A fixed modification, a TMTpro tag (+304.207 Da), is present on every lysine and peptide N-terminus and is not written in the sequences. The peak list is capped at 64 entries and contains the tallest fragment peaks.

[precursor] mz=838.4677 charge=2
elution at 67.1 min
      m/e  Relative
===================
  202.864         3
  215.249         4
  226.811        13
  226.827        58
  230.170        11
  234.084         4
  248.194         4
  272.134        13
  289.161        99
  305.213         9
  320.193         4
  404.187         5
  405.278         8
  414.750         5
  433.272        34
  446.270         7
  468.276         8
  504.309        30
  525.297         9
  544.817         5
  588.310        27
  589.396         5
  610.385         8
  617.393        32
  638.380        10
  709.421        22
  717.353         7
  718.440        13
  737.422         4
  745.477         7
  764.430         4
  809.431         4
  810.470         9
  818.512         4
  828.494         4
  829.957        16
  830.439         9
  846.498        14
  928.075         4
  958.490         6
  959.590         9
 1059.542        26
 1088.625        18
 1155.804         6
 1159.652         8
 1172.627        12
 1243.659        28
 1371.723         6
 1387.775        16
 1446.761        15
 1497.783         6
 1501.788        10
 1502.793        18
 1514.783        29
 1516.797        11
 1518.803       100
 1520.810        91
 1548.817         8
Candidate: QAITQLEALDNR, confident, 99%
Formula: C65[13C]7H123N19[15N]2O24
Error: -1.0 ppm
Explained intensity: 47%
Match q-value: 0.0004
Neutral mass: 1674.921 Da
Stretches of unproven order: N11-R12
Ion assignments: 272.134 = y2-NH3+; 289.161 = y2+; 305.213 = cleaved tag; 404.187 = y3+; 405.278 = a1+; 433.272 = b1+; 504.309 = b2+; 588.310 = y5+; 589.396 = a3+; 617.393 = b3+; 717.353 = y6+; 718.440 = b4+; 828.494 = b5-H2O+; 829.957 = p-NH3++; 830.439 = y7+; 846.498 = b5+; 958.490 = y8+; 959.590 = b6+; 1059.542 = y9+; 1088.625 = b7+; 1159.652 = b8+; 1172.627 = y10+; 1243.659 = y11+; 1387.775 = b10+

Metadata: The digestion used trypsin. Tandem mass spectra were obtained on Orbitrap Fusion Lumos.